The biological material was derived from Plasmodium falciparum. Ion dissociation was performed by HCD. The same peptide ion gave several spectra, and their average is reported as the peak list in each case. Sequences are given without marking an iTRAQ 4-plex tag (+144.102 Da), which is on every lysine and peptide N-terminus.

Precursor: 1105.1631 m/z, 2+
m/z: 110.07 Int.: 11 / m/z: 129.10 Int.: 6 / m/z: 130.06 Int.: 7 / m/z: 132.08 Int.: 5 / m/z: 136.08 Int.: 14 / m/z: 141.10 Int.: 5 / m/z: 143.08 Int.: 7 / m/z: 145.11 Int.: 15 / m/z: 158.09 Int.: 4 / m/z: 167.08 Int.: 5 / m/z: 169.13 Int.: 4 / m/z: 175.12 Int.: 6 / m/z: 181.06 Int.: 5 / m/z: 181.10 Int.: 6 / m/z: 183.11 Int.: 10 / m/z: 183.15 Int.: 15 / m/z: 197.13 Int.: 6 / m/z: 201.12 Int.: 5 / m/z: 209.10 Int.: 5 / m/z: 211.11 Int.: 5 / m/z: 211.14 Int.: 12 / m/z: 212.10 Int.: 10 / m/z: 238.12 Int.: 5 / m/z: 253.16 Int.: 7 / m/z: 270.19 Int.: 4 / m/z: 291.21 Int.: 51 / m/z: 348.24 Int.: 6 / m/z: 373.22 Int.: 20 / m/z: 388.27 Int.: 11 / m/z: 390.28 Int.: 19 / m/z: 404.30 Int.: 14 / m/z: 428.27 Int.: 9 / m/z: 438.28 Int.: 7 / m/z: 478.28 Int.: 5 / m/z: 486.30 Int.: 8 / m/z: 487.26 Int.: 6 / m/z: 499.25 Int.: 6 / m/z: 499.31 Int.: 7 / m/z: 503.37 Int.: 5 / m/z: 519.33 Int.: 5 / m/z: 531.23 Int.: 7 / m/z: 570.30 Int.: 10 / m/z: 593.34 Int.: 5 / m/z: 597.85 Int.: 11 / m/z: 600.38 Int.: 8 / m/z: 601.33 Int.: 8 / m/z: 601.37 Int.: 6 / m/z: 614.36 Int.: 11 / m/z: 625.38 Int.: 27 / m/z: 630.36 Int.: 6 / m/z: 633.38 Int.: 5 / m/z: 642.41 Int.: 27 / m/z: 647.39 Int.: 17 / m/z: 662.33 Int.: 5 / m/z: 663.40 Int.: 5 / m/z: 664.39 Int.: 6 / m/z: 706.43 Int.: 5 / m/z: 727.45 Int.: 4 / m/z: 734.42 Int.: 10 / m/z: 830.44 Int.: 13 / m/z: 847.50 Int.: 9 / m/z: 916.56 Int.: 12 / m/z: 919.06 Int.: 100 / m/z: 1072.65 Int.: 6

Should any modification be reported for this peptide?
Modifications to report: none.

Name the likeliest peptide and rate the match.
IDLRPVLGEGVPILASFLR
Match probability: 99%

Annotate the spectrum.
145.11: whole tag; 158.09: y1-17; 175.12: y1; 270.19: y2-18; 373.22: b2; 486.30: b3; 499.31: y9-18(2+); 593.34: y5; 597.85: b10(2+); 625.38: b4-17; 642.41: b4; 647.39: b11(2+); 706.43: y6; 916.56: y8; 919.06: y17(2+); 1072.65: y10

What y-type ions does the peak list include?
y1, y5, y6, y8, y10 and y17.